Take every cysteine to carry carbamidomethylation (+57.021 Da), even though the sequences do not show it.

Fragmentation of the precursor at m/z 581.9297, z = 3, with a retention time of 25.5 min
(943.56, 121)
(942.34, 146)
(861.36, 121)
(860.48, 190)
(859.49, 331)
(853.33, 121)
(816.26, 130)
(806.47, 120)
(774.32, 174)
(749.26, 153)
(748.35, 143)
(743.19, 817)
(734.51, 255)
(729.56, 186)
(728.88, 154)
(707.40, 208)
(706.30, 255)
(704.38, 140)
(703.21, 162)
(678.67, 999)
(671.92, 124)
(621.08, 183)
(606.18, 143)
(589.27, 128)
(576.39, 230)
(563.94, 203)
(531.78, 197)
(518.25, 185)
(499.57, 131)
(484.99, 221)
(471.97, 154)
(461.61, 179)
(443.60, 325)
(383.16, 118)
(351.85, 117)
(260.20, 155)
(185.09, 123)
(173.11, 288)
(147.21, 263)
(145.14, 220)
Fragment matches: {"147.21": "y1 +K", "260.20": "y2 +L", "748.35": "y6", "443.60": "y7++ +H", "942.34": "y8 +G", "471.97": "y8++", "589.27": "b4", "703.21": "b5 +N", "859.49": "b7 +VG", "621.08": "b10++ +HED", "678.67": "b11++ +D", "743.19": "b12++ +E", "860.48": "b7 iso1"}
Peptide call: DRWMNVGHEDDELK
Assignment confidence: 99%
Molecular formula: C73H110N22O26S; Monoisotopic mass: 1742.7682 Da; Mass error: -0.6 ppm; Share of listed intensity explained: 46%; Taxon: Homo sapiens; Residues whose order the peaks leave open: D1-M4, E9-D10

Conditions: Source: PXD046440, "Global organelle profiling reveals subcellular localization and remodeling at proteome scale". The study's record names Homo sapiens and Human coronavirus OC43. Proteins were subjected to digestion with trypsin. The fragmentation method was HCD, and the measurements were made on Orbitrap Fusion Lumos. Fragment m/z values are accurate only to about 0.5.